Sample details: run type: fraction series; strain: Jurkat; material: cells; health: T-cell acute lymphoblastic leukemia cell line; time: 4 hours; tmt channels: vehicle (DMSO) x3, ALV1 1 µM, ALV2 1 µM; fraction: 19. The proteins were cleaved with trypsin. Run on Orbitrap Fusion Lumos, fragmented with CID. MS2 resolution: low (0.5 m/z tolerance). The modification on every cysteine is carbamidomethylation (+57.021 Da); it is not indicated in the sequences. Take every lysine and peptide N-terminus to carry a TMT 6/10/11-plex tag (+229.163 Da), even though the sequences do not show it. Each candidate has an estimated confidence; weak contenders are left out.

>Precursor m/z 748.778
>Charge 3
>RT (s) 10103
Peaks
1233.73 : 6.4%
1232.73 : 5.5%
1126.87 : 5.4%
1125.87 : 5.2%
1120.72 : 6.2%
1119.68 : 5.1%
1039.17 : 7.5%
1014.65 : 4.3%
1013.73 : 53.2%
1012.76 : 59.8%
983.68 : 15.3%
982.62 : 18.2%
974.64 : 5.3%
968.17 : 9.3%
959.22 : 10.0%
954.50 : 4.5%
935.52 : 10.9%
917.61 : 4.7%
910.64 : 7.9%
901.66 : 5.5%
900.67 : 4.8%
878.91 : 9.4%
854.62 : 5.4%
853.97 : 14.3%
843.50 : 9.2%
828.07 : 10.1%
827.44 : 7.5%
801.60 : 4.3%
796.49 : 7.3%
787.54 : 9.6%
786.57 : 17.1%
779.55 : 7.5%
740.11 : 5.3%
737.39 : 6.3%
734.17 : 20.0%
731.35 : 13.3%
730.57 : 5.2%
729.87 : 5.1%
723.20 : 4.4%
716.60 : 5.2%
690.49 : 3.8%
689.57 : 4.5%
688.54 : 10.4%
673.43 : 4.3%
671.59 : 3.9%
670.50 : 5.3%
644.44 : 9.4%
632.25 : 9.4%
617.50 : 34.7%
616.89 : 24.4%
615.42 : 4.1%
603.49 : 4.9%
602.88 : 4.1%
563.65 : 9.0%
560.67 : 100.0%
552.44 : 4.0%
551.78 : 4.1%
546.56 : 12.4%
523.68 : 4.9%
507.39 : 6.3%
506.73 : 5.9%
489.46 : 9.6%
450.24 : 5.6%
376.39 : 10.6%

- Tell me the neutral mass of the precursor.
  2243.312 Da = 3 × (m/z − 1.00728).

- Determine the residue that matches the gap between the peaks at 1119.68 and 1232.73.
  Gap: 113.05 | Match: leucine or isoleucine (L/I) | Residue mass: 113.08

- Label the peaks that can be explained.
  376.39: y1, 489.46: y2, 688.54: y4, 801.60: y5, 1012.76: y7, 1125.87: y8, 563.65: y8++, 632.25: y9++, 673.43: b4, 982.62: b7, 1119.68: b8, 1232.73: b9, 616.89: b9++, 878.91: b14++, 670.50: y4-H2O, 560.67: b8++ or y3, 786.57: b5 or y12++, 689.57: y4 13C

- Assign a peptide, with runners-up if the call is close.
  EAENIPVHLPNIQALK
Reliability: high

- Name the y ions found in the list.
  y1, y2, y4, y5, y7, y8 and y9.

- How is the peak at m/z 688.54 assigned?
  The peak at m/z 688.54 is y4: the last 4 residues (QALK), charge 1+.

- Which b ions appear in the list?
  b4, b7, b8, b9 and b14.

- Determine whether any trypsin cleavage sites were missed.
  Zero.